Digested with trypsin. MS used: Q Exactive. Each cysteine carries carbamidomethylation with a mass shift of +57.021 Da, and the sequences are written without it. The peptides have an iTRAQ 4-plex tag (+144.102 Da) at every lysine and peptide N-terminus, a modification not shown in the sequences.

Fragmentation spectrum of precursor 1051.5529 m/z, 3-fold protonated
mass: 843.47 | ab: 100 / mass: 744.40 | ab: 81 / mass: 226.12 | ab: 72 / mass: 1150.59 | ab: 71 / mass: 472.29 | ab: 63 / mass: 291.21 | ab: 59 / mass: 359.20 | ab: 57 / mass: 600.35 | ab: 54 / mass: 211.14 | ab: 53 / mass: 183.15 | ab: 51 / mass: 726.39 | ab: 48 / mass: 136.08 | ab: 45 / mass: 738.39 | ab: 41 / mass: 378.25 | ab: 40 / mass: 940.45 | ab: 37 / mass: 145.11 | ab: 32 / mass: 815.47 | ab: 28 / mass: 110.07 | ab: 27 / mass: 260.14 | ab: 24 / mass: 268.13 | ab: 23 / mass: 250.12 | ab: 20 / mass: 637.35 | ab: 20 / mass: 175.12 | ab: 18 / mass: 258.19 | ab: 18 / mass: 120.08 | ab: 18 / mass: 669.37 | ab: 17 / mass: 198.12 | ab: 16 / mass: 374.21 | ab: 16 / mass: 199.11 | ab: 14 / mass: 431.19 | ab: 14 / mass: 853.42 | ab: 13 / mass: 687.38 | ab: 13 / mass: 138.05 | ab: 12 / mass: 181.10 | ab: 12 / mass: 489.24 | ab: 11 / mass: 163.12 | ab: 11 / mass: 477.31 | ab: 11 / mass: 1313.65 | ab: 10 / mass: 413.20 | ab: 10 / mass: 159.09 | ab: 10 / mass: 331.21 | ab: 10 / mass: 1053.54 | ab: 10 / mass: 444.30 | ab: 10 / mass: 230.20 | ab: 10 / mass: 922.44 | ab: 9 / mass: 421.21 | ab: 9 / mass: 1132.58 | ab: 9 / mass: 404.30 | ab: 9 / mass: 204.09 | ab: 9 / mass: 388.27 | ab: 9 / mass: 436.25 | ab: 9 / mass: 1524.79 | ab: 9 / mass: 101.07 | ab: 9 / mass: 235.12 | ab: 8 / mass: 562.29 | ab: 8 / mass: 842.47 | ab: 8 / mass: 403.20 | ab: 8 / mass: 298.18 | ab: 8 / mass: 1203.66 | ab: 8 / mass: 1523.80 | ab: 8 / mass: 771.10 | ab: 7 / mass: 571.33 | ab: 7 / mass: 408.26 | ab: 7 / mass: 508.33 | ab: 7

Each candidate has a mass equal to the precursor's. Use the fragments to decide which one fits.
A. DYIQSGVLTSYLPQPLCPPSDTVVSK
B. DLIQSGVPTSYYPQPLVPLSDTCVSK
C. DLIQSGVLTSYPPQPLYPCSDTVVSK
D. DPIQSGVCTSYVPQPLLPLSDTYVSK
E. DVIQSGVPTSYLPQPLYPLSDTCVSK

Candidate E. Ion matches (b and y): 4 for A, 10 for B, 4 for C, 4 for D and 18 for E.

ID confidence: firm
Peak assignments:
  101.07 immonium Q
  136.08 immonium Y
  145.11 intact tag
  181.10 internal-PT-H2O
  183.15 internal-LP-CO
  198.12 internal-PQ-CO
  199.11 internal-PT
  211.14 internal-LP
  226.12 internal-PQ
  260.14 b1+
  291.21 y1+
  298.18 internal-VPT
  331.21 a2+
  359.20 b2+
  374.21 internal-YLP
  378.25 y2+
  413.20 internal-PLSD
  436.25 internal-LPQP
  444.30 a3+
  472.29 b3+
  477.31 y3+
  562.29 internal-PTSYL
  600.35 b4+
  637.35 y4+
  669.37 b5-H2O+
  687.38 b5+
  726.39 b6-H2O+
  738.39 y5+
  744.40 b6+
  815.47 a7+
  843.47 b7+
  853.42 y6+
  922.44 y7-H2O+
  940.45 y7+
  1053.54 y8+
  1132.58 y9-H2O+
  1150.59 y9+
  1313.65 y10+
  1523.80 y12+